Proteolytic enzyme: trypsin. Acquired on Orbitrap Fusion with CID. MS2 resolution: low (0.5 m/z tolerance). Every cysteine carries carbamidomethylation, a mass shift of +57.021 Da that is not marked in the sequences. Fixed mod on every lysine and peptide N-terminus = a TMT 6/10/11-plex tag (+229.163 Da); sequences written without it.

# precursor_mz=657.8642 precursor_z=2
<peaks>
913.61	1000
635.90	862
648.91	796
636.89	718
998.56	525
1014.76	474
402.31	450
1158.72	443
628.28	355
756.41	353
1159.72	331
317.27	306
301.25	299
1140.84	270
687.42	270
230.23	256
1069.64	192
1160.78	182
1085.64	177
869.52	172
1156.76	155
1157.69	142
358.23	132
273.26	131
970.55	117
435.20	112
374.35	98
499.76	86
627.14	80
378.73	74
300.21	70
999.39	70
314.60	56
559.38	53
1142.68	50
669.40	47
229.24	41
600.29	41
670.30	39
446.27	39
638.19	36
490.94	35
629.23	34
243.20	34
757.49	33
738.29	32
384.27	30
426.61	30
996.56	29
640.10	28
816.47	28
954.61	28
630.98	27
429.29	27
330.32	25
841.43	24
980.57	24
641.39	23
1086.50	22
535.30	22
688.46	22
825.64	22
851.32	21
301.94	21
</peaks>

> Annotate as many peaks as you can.
y(3)+ at 317.27, y(4)+ at 446.27, y(5)+ at 559.38, y(6)+ at 687.42, y(7)+ at 816.47, y(8)+ at 913.61, y(9)+ at 1014.76, b(1)+ at 301.25, b(2)+ at 402.31, b(4)+ at 628.28, b(5)+ at 756.41, b(6)+ at 869.52, b(7)+ at 998.56, b(8)+ at 1069.64, b(9)+ at 1140.84, y(2)-NH3+ at 229.24, y(3)-NH3+ at 300.21, y(4)-NH3+ at 429.29, y(6)-H2O+ at 669.40, y(9)-H2O+ at 996.56, b(2)-H2O+ at 384.27, b(7)-H2O+ at 980.57, a(1)+ at 273.26, a(2)+ at 374.35, a(7)+ at 970.55, parent-H2O++ at 648.91, b(4)+ iso1 at 629.23, y(6)+ iso1 at 688.46, b(5)+ iso1 at 757.49, b(7)+ iso1 at 999.39

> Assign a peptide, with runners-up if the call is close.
{"ATPEQLEAAR": "very strong"}

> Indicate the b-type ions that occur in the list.
b1, b2, b4, b5, b6, b7, b8 and b9.